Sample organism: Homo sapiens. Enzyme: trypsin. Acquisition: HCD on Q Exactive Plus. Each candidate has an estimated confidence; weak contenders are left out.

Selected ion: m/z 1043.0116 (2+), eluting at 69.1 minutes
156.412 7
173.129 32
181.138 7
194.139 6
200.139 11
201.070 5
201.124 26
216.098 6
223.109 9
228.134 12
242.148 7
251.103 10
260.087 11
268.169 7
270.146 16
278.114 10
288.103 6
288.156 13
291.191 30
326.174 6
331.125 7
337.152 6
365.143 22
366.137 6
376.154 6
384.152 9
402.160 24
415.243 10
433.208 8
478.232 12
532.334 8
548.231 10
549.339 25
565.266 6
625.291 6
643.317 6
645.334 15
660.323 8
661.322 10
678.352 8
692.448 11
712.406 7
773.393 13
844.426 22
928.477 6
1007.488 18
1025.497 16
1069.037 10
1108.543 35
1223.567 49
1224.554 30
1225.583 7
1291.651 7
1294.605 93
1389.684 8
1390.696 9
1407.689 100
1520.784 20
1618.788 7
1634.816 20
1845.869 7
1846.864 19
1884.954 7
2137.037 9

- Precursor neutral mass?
  2084.009 Da, calculated as (m/z − 1.00728) × 2.

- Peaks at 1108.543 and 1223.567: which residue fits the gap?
  Observed difference: 115.024. Matching residue: aspartate (D). Residue mass: 115.027.

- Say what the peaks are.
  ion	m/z
y(1)	181.138
y(2)	268.169
y(3)	415.243
y(5)	645.334
y(6)	773.393
y(7)	844.426
y(8)	1007.488
y(9)	1108.543
y(10)	1223.567
y(11)	1294.605
y(12)	1407.689
y(13)	1520.784
y(14)	1634.816
b(2)	201.124
b(3)	288.156
b(5)	565.266
b(6)	678.352
y(12)-H2O	1389.684
b(3)-H2O	270.146
b(4)-H2O	433.208
b(5)-NH3	548.231
b(6)-H2O	660.323
b(6)-NH3	661.322
a(2)	173.129
NI-CO internal	200.139
SY-CO internal	223.109
NI internal	228.134
SY internal	251.103
YN internal	278.114
SYNI internal	478.232
y(12)-H2O 13C	1390.696

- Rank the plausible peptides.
  TVSYNILADTYAQTEFSR[Label:13C(6)]
Certainty: 99%